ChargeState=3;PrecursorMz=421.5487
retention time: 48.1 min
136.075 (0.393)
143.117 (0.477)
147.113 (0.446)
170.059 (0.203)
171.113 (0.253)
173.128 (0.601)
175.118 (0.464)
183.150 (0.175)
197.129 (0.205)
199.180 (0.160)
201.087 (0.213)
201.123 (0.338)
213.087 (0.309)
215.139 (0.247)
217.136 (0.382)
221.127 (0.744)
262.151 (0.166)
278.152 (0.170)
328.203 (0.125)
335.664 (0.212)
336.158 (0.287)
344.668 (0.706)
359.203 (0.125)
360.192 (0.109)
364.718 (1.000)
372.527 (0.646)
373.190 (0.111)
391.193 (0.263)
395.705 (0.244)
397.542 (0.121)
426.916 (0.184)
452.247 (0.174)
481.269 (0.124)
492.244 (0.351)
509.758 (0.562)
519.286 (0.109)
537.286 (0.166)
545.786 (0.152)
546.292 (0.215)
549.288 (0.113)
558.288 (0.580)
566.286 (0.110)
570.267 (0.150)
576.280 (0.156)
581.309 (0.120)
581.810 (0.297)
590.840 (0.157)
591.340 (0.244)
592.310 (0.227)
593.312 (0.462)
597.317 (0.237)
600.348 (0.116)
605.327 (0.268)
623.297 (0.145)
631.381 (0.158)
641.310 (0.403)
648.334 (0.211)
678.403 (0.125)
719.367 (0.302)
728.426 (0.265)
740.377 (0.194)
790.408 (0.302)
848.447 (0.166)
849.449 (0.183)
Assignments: {"y10^3": 372.527, "y10^2": 558.288, "y9^2": 509.758, "y1": 175.118, "a2": 217.136, "b9-H2O^2": 492.244, "y7": 790.408, "y6": 719.367, "y3": 391.193, "y7^2": 395.705, "y5": 648.334, "y8^2": 452.247, "y2": 262.151, "y10-H2O^2": 549.288, "y4": 519.286}
Rank 1: FPDLAAEKESR
Estimated confidence: 0.99
Monoisotopic mass: 1261.6303 Da
Precursor mass error: -4.7 ppm
Explained intensity: 28%
Bonds covered: 10 of 10
Measured neutral mass: 1261.624 Da

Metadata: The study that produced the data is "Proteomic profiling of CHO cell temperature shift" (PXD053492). This sample is of Cricetulus griseus origin. Recorded for this sample: strain: CHO-K1 (monoclonal antibody producing); material: cells; medium: SFM-II; treatment: temperature shift to 31 °C. The digest was prepared with trypsin. Spectra were recorded on Orbitrap Eclipse using HCD fragmentation.